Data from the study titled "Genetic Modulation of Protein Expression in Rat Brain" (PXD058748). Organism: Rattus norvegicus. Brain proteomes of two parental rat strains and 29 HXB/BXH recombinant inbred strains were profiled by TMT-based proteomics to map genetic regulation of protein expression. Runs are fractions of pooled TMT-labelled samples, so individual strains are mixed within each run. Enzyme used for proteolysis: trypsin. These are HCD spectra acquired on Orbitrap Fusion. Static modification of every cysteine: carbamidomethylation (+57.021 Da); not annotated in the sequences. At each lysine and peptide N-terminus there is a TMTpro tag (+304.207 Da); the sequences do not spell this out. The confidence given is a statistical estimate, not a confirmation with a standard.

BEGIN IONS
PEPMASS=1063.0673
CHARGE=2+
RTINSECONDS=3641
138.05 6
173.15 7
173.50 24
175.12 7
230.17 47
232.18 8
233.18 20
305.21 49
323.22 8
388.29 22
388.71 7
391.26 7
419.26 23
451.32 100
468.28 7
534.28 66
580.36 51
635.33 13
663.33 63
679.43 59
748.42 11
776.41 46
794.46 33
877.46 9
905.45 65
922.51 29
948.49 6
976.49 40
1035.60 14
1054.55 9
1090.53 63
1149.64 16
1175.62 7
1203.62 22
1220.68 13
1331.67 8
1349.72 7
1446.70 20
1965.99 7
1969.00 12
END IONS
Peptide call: NDELEANIQDVEK
Estimated confidence: 99%
Elemental formula: C78[13C]14H151N19[15N]4O33
Bond coverage: 12 of 12
Measured neutral mass: 2124.120 Da
Residues whose order the peaks leave open: none
Fragment ions:
451.32	y1+ +K
580.36	y2+ +E
679.43	y3+ +V
794.46	y4+ +D
922.51	y5+ +Q
1035.60	y6+ +I
1149.64	y7+ +N
1220.68	y8+ +A
1349.72	y9+ +E
419.26	b1+ +N
534.28	b2+ +D
663.33	b3+ +E
776.41	b4+ +L
905.45	b5+ +E
976.49	b6+ +A
1090.53	b7+ +N
1203.62	b8+ +I
1331.67	b9+ +Q
1446.70	b10+ +D
391.26	a1+
635.33	a3+
748.42	a4+
877.46	a5+
948.49	a6+
1175.62	a8+
1054.55	p-NH3++
305.21	tag ion